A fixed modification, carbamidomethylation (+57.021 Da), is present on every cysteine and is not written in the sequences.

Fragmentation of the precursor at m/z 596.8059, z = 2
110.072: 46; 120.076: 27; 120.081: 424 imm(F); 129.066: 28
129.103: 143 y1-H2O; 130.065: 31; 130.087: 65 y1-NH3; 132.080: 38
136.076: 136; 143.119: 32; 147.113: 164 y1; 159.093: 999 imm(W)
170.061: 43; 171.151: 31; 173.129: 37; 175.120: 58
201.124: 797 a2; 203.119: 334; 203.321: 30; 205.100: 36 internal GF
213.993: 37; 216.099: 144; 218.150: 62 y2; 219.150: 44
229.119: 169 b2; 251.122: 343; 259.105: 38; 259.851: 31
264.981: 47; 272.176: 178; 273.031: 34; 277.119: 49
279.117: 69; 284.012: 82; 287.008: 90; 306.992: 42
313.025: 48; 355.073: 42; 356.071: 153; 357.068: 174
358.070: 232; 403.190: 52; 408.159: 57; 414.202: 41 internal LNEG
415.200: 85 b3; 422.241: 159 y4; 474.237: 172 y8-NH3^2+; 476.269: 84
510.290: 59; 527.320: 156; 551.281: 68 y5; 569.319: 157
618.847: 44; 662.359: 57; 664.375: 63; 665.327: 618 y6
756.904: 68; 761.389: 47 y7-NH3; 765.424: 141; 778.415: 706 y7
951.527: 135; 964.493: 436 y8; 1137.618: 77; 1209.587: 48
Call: DLWLNEGFAK (confident)
Modifications: none
Formula: C56H81N13O16
Theoretical neutral mass: 1191.5924 Da
Error: +4.0 ppm
From protein: Endoplasmic reticulum aminopeptidase 1 (ERAP1, Q9NZ08)
Location: 371-380
Taxon: Homo sapiens
Neutral mass: 1191.597 Da

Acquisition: Taxonomy: Homo sapiens. Fragmentation was done with HCD.